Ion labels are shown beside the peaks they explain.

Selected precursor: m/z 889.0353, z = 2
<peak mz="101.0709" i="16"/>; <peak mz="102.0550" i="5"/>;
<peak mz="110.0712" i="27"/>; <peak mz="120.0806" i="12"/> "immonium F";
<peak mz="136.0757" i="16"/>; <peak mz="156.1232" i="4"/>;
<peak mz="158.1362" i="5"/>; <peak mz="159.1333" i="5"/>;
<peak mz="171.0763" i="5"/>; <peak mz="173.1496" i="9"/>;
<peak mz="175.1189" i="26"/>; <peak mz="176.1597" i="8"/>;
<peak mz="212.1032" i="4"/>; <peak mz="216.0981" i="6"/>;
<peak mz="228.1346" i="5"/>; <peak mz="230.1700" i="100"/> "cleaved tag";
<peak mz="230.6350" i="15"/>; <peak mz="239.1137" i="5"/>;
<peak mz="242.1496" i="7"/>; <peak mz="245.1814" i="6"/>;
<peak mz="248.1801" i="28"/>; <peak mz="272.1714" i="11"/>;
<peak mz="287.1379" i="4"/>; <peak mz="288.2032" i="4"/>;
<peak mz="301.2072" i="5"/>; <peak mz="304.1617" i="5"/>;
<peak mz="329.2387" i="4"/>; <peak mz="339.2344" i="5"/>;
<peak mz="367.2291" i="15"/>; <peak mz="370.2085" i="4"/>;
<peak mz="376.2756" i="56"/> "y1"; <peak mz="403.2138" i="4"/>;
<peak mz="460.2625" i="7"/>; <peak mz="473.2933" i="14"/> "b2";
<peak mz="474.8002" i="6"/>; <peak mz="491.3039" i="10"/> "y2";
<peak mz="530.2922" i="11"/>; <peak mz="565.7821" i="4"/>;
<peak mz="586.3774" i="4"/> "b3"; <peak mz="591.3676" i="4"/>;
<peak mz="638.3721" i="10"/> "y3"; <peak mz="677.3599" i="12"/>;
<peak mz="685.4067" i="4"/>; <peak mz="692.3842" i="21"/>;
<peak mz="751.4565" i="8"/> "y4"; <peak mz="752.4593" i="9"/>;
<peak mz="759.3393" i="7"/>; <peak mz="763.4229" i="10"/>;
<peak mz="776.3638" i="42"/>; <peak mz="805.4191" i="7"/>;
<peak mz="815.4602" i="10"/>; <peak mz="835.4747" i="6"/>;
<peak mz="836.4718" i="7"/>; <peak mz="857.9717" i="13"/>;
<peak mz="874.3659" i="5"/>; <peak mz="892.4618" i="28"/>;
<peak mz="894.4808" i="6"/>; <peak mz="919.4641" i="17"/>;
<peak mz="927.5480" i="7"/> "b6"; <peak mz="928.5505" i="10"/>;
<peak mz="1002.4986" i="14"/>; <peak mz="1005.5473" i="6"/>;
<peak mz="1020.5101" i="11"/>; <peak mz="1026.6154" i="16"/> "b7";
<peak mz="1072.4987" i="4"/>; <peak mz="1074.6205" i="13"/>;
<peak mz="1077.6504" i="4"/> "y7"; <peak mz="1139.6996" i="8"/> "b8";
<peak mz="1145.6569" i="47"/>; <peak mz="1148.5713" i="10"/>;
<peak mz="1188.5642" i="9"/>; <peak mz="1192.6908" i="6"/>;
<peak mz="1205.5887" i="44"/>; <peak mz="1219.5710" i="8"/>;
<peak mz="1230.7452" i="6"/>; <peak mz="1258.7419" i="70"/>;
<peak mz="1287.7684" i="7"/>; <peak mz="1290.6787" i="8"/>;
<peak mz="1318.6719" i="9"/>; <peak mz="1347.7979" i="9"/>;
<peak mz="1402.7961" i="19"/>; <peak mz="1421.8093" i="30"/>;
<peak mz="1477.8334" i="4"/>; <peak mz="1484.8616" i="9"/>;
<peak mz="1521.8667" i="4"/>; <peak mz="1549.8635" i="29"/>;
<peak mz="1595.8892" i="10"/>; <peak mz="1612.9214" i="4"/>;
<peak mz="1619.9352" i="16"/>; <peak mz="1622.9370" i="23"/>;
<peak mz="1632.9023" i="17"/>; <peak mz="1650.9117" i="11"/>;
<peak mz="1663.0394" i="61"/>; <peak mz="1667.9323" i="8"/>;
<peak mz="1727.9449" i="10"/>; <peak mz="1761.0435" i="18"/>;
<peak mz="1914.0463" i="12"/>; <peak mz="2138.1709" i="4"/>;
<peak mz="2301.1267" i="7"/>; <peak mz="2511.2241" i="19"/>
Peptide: DK[+229.1629]LNNLVLFDK[+229.1629]
Posterior probability: 0.90
Modified residues: a TMT 6/10/11-plex tag on K2 and a TMT 6/10/11-plex tag on K11; Formula: C76[13C]8H139N17[15N]2O22; Theoretical neutral mass: 1776.0551 Da; Backbone bonds with an ion: 8 of 10; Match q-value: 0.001; Measured neutral mass: 1776.056 Da

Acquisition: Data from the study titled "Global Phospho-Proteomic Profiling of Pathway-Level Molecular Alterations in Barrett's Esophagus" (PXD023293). The sample was sourced from Homo sapiens. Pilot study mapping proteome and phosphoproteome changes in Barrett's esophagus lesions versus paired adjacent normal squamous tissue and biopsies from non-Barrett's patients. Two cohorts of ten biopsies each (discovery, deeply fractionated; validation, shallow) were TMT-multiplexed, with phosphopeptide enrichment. The protease here was trypsin. Instrument: Q Exactive HF-X. Where isotope peaks gave a fragment's charge, it was converted to its singly charged m/z.